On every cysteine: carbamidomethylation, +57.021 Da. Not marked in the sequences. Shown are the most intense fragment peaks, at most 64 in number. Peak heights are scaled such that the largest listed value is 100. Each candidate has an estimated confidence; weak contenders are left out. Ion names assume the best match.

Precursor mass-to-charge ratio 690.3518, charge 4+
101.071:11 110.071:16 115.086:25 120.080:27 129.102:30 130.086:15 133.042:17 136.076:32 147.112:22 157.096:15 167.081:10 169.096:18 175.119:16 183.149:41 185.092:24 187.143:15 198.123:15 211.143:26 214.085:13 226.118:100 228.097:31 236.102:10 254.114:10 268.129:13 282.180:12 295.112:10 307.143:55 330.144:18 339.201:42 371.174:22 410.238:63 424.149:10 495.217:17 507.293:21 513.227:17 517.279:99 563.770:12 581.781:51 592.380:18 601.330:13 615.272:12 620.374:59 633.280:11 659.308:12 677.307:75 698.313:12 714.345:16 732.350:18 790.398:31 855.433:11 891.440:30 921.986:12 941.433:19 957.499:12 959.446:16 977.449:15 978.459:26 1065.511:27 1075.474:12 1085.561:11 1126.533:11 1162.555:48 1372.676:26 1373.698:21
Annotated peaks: [(147.112, "y1 +K"), (307.143, "y2 +C"), (517.279, "y4 +PI"), (677.307, "y5 +C"), (790.398, "y6 +L"), (891.440, "y7 +T"), (978.459, "y8 +S"), (1065.511, "y9 +S"), (1162.555, "y10 +P"), (581.781, "y10 2+"), (1372.676, "y12 +PL"), (977.449, "b10"), (129.102, "y1-H2O"), (130.086, "y1-NH3"), (228.097, "b3-H2O"), (513.227, "b6-H2O"), (959.446, "b10-H2O"), (282.180, "IAP internal"), (339.201, "PQI internal"), (371.174, "LCP internal"), (410.238, "PQIA internal"), (507.293, "PQIAP internal"), (620.374, "PQIAPL internal"), (633.280, "PTSPYS internal"), (101.071, "imm Q"), (133.042, "imm C(cam)"), (136.076, "imm Y"), (1373.698, "y12 isotope")]
Putative peptide: GSTPTSPYSVPQIAPLPSSTLCPICK [very likely, 90%]
Modified residues: only the fixed ones
Precursor mass error: +2.3 ppm
Explained intensity: 59%

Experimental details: The study's record names Mus musculus and Rattus norvegicus. Recorded for this sample: material: brain plasma membrane-enriched fraction; genotype: TRPC1 knockout; treatment: affinity purification with anti-TRPC1 antibodies (1A+1B); extract: solubilised in ComplexioLyte CL-91. Digest: trypsin.